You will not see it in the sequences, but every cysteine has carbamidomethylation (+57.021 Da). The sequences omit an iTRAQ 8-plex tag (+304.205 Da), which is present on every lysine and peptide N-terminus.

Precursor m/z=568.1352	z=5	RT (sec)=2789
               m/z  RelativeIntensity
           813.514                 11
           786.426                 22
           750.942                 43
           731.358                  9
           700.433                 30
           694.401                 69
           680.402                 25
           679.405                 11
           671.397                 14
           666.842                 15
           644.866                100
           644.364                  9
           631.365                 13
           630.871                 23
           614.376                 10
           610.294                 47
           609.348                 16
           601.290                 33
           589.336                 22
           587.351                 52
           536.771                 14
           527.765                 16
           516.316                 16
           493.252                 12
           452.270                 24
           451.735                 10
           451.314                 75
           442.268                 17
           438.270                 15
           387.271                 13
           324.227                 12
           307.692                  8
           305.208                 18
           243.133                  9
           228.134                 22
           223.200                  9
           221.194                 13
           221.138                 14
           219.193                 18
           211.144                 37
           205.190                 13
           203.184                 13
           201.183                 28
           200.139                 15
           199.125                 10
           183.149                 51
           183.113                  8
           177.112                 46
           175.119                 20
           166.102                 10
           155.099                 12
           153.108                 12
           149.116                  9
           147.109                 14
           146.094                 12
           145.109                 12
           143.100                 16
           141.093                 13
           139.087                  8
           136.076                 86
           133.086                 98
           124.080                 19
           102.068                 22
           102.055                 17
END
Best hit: FLNPIRDGAVLPILNLN(deam)GYK
Probability: 0.90
Mods: deamidation on N17
Chemical formula: C118[13C]14H214N32[15N]2O34
Calculated mass: 2835.6472 Da
Precursor mass error: -2.7 ppm
Intensity explained: 33%
Backbone bonds with an ion: 9 of 19
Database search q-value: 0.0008
Source protein: Probable phosphoketolase (MAE_34870, B0JMM4)
Residues: 197-216
Measured neutral mass: 2835.640 Da
Peak annotations:
136.076  imm Y
228.134  internal-GAV
307.692  y2++
324.227  internal-LPI
438.270  internal-LNPI
451.314  y1
609.348  b8++
614.376  y2
644.866  b9++
671.397  y3
679.405  b3
694.401  b10++
750.942  b11++
786.426  y4

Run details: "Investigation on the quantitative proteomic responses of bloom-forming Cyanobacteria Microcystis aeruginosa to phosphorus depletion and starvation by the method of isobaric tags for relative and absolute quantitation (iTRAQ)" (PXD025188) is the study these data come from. The sample was taken from Microcystis aeruginosa. Recorded for this sample: strain: FACHB-905; material: cells; medium: BG-11 with varied phosphorus; time: 7 days; mixed conditions: phosphorus 5.4 mg/L (2 replicates), 0.054 mg/L (3 replicates), 0 mg/L (3 replicates); fraction: SCX fraction 10. enzyme=trypsin. Fragmentation was carried out by HCD, with Q Exactive HF as the instrument.